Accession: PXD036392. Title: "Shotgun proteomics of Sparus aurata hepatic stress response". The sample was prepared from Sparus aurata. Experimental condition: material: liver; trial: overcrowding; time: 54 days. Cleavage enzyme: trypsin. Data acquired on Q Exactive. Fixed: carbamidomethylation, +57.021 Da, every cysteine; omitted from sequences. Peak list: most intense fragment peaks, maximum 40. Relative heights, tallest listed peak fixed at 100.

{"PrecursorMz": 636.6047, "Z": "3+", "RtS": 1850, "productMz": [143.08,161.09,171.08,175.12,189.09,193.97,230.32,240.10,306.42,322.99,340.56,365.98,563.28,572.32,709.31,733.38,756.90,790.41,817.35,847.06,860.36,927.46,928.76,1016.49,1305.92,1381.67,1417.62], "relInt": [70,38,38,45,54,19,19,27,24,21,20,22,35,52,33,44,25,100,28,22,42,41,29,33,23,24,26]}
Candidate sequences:
1) STSSEDMDQHGGLSVSDR [very likely, 90%]
Molecular formula: C73H118N24O34S | Matched intensity: 46% | Bond coverage: 6 of 17 | Protein match: LIM domain and actin-binding protein 1-like (LOC115584052, A0A671YEX2) | Location: 205-222 | Taxon: Sparus aurata | Measured neutral mass: 1906.792 Da
Fragment matches: 161.09 a2, 171.08 b2-H2O, 175.12 y1, 189.09 b2, 563.28 y5, 733.38 y7, 790.41 y8, 860.36 y16++, 927.46 y9